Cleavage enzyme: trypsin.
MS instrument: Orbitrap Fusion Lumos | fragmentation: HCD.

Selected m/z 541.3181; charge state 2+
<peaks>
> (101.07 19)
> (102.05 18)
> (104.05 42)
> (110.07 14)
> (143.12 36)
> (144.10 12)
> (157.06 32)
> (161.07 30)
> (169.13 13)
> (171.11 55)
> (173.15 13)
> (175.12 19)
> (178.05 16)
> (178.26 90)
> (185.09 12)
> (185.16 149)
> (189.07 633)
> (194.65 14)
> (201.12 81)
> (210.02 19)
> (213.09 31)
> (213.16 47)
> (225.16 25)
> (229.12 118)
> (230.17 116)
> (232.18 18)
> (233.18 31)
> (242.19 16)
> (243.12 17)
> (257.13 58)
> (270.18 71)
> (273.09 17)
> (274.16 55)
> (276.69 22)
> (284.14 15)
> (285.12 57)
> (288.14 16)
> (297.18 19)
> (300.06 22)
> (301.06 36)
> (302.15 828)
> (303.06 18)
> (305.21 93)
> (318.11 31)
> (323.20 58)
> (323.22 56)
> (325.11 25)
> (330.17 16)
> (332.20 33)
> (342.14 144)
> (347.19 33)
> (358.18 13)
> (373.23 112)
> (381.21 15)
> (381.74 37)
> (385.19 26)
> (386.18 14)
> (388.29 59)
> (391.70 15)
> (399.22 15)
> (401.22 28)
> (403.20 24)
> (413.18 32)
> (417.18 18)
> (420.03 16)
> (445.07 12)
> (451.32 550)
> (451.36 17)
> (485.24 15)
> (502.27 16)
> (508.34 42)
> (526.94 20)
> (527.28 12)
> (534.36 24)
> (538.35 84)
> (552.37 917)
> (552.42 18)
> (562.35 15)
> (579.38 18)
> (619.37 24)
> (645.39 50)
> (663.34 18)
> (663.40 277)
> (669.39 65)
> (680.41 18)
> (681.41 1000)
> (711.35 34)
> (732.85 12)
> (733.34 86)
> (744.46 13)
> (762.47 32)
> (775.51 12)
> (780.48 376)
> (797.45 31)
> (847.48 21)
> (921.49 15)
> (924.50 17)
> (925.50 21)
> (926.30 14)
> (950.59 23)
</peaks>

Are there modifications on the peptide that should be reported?
Yes. Modification entry: a TMTpro tag on K7.

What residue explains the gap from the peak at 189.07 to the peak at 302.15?
The distance between the peaks is 113.08, which fits the residue mass of leucine or isoleucine (L/I), 113.08.

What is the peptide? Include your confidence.
1. MGLVETK(tmtpro), almost certain

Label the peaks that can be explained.
681.41 → y3
552.37 → y2
302.15 → b3
189.07 → b2
451.32 → y1
780.48 → y4
663.40 → y3-18
185.16 → internal LV-28
229.12 → internal VE
373.23 → a4
305.21 → cleaved tag
201.12 → internal VE-28
270.18 → internal GLV
171.11 → internal GL
274.16 → a3
213.16 → internal LV
104.05 → immonium M
381.74 → y4-18^2
143.12 → internal GL-28
762.47 → y4-18
161.07 → a2
401.22 → b4
534.36 → y2-18
950.59 → y6
102.05 → immonium E
330.17 → internal VET
399.22 → internal GLVE
284.14 → b3-18

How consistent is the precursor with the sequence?
Theory gives m/z 541.3160; the error is then +3.9 ppm.